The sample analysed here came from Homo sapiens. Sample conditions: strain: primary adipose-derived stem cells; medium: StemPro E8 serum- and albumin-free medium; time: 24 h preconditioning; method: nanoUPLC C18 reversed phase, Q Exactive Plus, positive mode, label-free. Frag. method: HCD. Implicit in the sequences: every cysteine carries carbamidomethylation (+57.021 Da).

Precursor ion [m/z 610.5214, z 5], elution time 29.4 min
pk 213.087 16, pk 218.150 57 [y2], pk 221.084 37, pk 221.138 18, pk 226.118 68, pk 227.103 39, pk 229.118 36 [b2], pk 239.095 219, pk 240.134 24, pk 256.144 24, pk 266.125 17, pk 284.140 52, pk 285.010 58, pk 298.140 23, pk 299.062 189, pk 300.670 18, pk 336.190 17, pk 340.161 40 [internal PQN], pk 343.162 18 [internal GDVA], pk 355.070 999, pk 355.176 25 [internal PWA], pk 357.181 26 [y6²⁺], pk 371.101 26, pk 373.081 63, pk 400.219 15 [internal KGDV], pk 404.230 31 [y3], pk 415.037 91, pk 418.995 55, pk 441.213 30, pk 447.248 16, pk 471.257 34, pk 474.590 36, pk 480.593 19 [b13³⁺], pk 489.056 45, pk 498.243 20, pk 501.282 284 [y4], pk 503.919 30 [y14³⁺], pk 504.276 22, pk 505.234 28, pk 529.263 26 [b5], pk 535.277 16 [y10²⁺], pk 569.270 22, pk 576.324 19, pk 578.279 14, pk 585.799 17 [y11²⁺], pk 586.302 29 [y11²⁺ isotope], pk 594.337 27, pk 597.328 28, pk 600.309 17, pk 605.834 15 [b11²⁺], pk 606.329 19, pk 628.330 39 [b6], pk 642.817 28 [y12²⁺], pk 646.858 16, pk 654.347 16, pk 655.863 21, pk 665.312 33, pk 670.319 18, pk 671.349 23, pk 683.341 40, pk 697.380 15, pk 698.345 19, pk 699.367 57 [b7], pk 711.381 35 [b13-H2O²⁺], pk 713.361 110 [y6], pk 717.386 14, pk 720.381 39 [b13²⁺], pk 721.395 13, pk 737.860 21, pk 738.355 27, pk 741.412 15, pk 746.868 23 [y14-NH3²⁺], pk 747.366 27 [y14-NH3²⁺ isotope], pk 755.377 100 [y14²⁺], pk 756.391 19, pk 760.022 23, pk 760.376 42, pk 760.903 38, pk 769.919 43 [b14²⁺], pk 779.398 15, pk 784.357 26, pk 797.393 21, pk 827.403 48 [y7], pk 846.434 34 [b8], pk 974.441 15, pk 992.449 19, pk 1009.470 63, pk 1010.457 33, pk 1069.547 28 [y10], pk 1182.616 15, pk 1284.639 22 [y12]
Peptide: VEKGDVAFVKHQTVPQNTGGKNPDPWAK at M+1 [very likely]
Formula: C136H211N39O41
Intensity explained: 30%
Neutral mass: 3047.571 Da (M+1 peak)